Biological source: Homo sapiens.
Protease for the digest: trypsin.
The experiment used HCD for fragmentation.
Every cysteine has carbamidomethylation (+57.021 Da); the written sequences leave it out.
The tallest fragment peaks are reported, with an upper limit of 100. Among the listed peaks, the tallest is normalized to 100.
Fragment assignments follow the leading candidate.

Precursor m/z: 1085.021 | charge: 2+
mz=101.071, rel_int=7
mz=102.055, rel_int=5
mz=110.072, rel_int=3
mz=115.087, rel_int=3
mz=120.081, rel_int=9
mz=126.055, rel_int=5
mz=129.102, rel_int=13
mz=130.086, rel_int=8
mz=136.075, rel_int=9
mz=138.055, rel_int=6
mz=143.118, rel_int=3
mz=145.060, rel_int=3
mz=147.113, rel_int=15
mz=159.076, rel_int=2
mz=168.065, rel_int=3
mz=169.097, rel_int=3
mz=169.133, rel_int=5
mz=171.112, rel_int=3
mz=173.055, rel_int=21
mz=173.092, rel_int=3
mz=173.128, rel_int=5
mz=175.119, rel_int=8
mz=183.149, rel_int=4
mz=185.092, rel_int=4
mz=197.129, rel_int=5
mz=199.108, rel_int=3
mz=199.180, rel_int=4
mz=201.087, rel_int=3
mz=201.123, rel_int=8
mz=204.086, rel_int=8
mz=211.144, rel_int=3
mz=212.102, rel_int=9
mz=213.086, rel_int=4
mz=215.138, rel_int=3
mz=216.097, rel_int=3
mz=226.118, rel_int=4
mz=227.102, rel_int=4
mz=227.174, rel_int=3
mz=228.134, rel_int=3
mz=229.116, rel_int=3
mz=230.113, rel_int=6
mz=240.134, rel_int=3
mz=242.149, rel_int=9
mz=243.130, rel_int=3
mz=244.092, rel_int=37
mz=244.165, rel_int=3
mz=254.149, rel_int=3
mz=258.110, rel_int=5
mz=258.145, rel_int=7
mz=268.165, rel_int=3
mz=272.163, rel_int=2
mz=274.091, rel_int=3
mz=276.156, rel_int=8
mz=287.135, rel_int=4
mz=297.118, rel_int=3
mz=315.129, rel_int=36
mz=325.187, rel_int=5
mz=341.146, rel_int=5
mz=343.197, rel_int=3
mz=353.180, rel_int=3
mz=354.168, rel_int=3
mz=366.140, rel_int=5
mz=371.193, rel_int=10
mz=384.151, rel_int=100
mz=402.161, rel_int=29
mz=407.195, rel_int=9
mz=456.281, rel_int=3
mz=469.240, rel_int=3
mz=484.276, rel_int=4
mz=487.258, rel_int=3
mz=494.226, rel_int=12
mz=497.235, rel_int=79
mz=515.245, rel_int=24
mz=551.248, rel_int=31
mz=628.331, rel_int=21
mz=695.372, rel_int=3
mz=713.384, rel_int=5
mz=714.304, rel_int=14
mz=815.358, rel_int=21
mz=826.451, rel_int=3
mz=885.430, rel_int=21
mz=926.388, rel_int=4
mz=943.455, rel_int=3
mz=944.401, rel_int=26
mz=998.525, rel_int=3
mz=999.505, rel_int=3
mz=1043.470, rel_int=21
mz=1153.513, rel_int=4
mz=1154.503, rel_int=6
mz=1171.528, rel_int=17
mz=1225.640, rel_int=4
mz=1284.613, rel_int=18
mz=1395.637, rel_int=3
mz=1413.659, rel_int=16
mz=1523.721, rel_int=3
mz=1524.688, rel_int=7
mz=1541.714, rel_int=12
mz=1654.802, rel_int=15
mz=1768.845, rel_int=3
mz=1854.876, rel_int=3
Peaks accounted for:
101.07	Q immonium
102.06	E immonium
129.10	y1-H2O
130.09	y1-NH3
136.08	Y immonium
145.06	a1
147.11	y1
159.08	int. AS
173.06	b1
173.13	int. SI-CO
199.18	int. IL-CO
201.12	int. SI
212.10	int. AAS-H2O
216.10	a2
227.17	int. IL
228.13	int. QV
229.12	int. VE
230.11	int. AAS
242.15	int. LQ
244.09	b2
258.11	int. QE
258.15	y2-H2O
276.16	y2
287.14	a3
297.12	b3-H2O
315.13	b3
343.20	int. AASI
353.18	int. LQE-H2O
371.19	int. LQE
384.15	b4-H2O
402.16	b4
407.20	y3
484.28	int. ILQE
494.23	y4
497.24	b5-H2O
515.25	b5
551.25	y5
628.33	b6
815.36	y7
885.43	b8
926.39	y8-H2O
944.40	y8
1043.47	y9
1153.51	y10-H2O
1154.50	y10-NH3
1171.53	y10
1225.64	b11
1284.61	y11
1395.64	y12-H2O
1413.66	y12
1524.69	y13-NH3
1541.71	y13
1654.80	y14
Sequences that fit:
* [+43.0058]-EAASILQELQVETYGSMEK [99%]
Chemical formula: C92H149N23O35S | Intensity explained: 80% | Protein: 26S proteasome non-ATPase regulatory subunit 12 (PSMD12, O00232) | Measured neutral mass: 2168.027 Da